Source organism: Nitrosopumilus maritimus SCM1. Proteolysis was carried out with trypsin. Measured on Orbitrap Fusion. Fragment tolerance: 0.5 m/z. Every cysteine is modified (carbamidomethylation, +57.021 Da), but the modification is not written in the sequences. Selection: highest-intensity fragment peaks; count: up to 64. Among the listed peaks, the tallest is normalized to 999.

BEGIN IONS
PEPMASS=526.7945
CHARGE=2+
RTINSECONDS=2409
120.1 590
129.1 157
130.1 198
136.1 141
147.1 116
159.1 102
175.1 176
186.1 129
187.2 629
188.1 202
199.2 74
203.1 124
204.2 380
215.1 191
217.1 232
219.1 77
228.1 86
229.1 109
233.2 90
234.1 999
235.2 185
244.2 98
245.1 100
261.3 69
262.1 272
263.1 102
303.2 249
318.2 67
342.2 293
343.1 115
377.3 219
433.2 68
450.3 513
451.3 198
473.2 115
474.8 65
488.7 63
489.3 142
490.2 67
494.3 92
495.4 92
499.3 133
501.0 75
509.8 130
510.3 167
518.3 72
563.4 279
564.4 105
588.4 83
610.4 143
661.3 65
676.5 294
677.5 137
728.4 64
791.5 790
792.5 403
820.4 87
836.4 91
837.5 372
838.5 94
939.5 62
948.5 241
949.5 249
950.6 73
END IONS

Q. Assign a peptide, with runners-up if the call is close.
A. NFDLIFVGK, probability 0.99

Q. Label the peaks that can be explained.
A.
234.1  a2+
791.5  y7+
187.2  y2-NH3+
120.1  immonium F
450.3  y4+
792.5  y7+ iso1
204.2  y2+
676.5  y6+
563.4  y5+
262.1  b2+
303.2  y3+
377.3  b3+
451.3  y4+ iso1
129.1  y1-H2O+
677.5  y6+ iso1
186.1  y2-H2O+
147.1  y1+
473.2  b4-NH3+
564.4  y5+ iso1
245.1  b2-NH3+
244.2  b2-H2O+
433.2  y4-NH3+

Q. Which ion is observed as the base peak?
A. m/z 234.1 is due to a2+, that is, the first 2 residues (NF), charge 1+, minus CO.